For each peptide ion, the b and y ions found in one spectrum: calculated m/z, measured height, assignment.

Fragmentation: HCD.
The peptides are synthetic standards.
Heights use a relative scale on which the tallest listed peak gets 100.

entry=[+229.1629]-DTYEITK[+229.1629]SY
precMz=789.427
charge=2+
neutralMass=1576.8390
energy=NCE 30
Mass,Int.,Annotation
345.197,100,b1
446.245,45,b2
609.308,32,b3
626.371,49,y3
655.374,100,b7^2
698.890,72,b8^2
727.419,66,y4
738.351,96,b4
840.503,40,y5
851.435,58,b5
952.482,26,b6
969.545,38,y6
1132.609,24,y7
1233.656,25,y8

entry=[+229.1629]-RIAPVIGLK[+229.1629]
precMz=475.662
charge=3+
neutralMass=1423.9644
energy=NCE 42
Mass,Int.,Annotation
193.639,31,b1^2
250.181,6,b2^2
285.700,21,b3^2
334.226,80,b4^2
376.276,71,y1
383.760,31,b5^2
386.271,19,b1
440.303,7,b6^2
468.813,11,b7^2
489.360,22,y2
499.355,5,b2
546.381,100,y3
570.393,10,b3
659.465,28,y4
667.445,6,b4
758.534,4,y5
766.514,17,b5
855.586,2,y6
879.598,2,b6
936.619,5,b7
1049.703,1,b8

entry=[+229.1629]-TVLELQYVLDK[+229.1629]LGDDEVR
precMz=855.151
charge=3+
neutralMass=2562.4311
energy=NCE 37
Mass,Int.,Annotation
175.119,53,y1
274.187,94,y2
331.218,41,b1
403.230,59,y3
430.286,43,b2
518.257,66,y4
543.370,34,b3
580.827,100,y8^2
633.284,6,y5
638.341,9,y9^2
672.413,92,b4
690.305,25,y6
694.883,10,y10^2
744.417,8,y11^2
785.497,42,b5
803.389,16,y7
825.949,8,y12^2
881.032,18,b11^2
889.978,5,y13^2
913.556,54,b6
937.574,7,b12^2
946.520,14,y14^2
966.085,3,b13^2
1011.041,7,y15^2
1023.598,21,b14^2
1067.583,11,y16^2
1076.619,22,b7
1081.111,19,b15^2
1117.118,7,y17^2
1145.633,18,b16^2
1160.647,16,y8
1175.687,14,b8
1195.167,13,b17^2
1275.674,11,y9
1288.771,4,b9
1388.758,14,y10
1403.798,17,b10
1487.827,7,y11
1650.890,4,y12
1778.949,1,y13
1892.033,2,y14

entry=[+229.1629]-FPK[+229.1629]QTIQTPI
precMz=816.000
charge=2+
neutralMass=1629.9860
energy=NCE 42
Mass,Int.,Annotation
132.102,1,y1
229.155,100,y2
330.202,8,y3
377.239,60,b1
474.291,3,b2
530.831,66,b5^2
571.345,2,y5
587.373,29,b6^2
651.403,33,b7^2
701.927,3,b8^2
831.549,5,b3
959.608,6,b4
1060.656,6,b5
1173.740,4,b6
1254.762,2,y9
1301.798,2,b7

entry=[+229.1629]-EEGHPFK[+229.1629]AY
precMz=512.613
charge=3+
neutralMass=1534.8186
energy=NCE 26
Mass,Int.,Annotation
182.081,3,y1
253.118,2,y2
341.672,25,b4^2
359.213,3,b1
390.198,3,b5^2
427.752,100,y5^2
463.732,5,b6^2
488.255,11,b2
524.792,5,y7^2
545.277,29,b3
589.314,1,y8^2
610.376,27,y3
677.880,3,b8^2
682.336,94,b4
757.445,19,y4
854.497,40,y5

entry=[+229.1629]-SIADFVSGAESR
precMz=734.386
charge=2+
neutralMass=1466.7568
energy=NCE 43
Mass,Int.,Annotation
175.119,45,y1
262.151,74,y2
317.202,61,b1
391.194,4,y3
430.286,26,b2
462.231,5,y4
484.228,2,y9^2
501.323,14,b3
519.252,9,y5
606.284,12,y6
616.350,100,b4
705.353,7,y7
763.419,44,b5
852.421,54,y8
862.487,11,b6
949.519,5,b7
967.448,7,y9
1006.541,5,b8
1038.485,11,y10
1077.578,2,b9
1151.569,6,y11
1206.620,2,b10
1293.652,5,b11

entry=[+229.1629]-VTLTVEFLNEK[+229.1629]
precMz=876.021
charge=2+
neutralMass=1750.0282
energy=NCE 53
Mass,Int.,Annotation
329.239,100,b1
376.276,22,y1
430.286,82,b2
505.318,7,y2
543.370,31,b3
619.361,3,y3
644.418,27,b4
743.486,4,b5
872.529,5,b6

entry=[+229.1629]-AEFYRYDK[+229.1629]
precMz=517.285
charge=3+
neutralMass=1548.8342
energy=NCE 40
Mass,Int.,Annotation
301.207,28,b1
376.276,86,y1
405.737,3,y4^2
430.250,100,b2
448.745,23,b5^2
487.269,6,y5^2
491.303,59,y2
530.277,4,b6^2
560.803,24,y6^2
577.318,95,b3
587.790,46,b7^2
625.324,11,y7^2
654.366,70,y3
740.382,28,b4
1174.573,2,b7